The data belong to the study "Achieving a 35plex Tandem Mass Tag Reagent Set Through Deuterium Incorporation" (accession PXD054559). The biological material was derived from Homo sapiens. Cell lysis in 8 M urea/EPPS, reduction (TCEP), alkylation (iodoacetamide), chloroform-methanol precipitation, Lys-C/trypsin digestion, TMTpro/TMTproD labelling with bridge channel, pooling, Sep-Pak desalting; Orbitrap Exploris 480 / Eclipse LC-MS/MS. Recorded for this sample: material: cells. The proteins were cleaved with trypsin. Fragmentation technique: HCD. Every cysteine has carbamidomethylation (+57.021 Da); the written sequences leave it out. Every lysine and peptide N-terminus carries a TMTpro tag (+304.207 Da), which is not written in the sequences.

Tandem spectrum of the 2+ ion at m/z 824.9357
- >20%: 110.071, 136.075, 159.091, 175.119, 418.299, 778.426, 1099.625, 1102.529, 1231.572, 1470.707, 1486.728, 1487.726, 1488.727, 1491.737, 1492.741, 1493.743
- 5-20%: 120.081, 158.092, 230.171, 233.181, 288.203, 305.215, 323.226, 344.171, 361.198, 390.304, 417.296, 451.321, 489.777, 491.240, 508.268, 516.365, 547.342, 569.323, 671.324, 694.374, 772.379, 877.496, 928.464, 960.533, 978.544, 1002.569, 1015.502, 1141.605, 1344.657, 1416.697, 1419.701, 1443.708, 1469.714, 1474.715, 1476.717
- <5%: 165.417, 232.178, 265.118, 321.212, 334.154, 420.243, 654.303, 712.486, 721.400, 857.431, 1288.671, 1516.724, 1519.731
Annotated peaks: y1 at 175.119, y2 at 361.198, y3 at 508.268, y4 at 671.324, y5 at 772.379, y7 at 928.464, y8 at 1015.502, y9 at 1102.529, y10 at 1231.572, b1 at 418.299, b2 at 547.342, b4 at 721.400, b5 at 778.426, b6 at 877.496, b7 at 978.544, b8 at 1141.605, b9 at 1288.671, y1-NH3 at 158.092, y2-NH3 at 344.171, y3-NH3 at 491.240, y4-NH3 at 654.303, b7-H2O at 960.533, a1 at 390.304, immonium F at 120.081, immonium Y at 136.075, immonium W at 159.091, intact tag at 305.215
Best hit: IESSGVTYFWR [0.99]
Mods: only the fixed ones
Formula: C71[13C]7H114N16[15N]2O21
Mass error: -0.8 ppm
Share of listed intensity explained: 39%
Cleavages seen: 10 of 10
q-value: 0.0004
Source protein: General transcription factor 3C polypeptide 4 (GTF3C4, Q9UKN8)
Observed mass: 1647.857 Da